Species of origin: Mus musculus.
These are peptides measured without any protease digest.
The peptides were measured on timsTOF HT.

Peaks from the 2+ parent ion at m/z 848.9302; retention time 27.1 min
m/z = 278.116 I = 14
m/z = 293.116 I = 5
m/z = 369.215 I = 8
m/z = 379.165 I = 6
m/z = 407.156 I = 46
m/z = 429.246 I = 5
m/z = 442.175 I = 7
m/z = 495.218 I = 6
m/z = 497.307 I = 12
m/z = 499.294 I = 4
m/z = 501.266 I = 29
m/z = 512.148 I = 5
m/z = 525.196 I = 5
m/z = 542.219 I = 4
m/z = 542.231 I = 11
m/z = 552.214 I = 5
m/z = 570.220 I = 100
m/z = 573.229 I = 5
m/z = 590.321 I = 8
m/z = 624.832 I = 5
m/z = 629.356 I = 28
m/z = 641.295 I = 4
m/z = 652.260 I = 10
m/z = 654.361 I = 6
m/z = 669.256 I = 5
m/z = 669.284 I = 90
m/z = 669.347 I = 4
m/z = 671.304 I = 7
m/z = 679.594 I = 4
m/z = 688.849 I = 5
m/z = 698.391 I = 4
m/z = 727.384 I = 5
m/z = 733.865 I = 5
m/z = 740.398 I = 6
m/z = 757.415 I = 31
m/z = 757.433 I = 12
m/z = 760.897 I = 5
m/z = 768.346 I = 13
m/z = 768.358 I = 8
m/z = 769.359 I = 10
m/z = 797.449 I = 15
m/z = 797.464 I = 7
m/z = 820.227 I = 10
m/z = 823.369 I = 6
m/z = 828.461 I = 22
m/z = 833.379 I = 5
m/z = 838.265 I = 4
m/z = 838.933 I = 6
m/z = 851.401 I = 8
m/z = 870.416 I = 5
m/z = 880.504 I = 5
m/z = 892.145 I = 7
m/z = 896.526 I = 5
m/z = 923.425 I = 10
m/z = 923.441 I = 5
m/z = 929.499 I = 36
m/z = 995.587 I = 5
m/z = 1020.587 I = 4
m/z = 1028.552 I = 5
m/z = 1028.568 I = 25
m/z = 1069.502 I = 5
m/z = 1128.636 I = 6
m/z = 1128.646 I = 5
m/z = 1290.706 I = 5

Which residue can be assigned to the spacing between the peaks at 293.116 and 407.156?
They sit 114.040 apart, and that matches asparagine (N) (residue mass 114.043).

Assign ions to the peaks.
278.12 is internal YN; 293.12 is b2; 369.22 is internal PTAV; 379.17 is a3; 407.16 is b3; 429.25 is internal TAQK; 501.27 is y5; 552.21 is b4-H2O; 570.22 is b4; 629.36 is y6; 641.30 is a5; 652.26 is b5-NH3; 669.28 is b5; 688.85 is b12-H2O^2+; 740.40 is y7-NH3; 757.42 is y7; 768.36 is b6; 828.46 is y8; 851.40 is b7-H2O; 923.43 is b8-NH3; 929.50 is y9; 1028.57 is y10; 1290.71 is y12

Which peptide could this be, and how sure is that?
[Acetyl]-SYNYVVTAQKPTAVN 0.99

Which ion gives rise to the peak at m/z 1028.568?
m/z 1028.568 is due to y10, that is, the last 10 residues (VTAQKPTAVN), charge 1+.

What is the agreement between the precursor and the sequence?
Calculated m/z: 848.9307; error: -0.6 ppm.

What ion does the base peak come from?
m/z 570.220 is assigned as b4, that is, the first 4 residues (SYNY), charge 1+.

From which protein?
DNA damage-binding protein 1 (Ddb1, Q3U1J4), residues 2 to 16.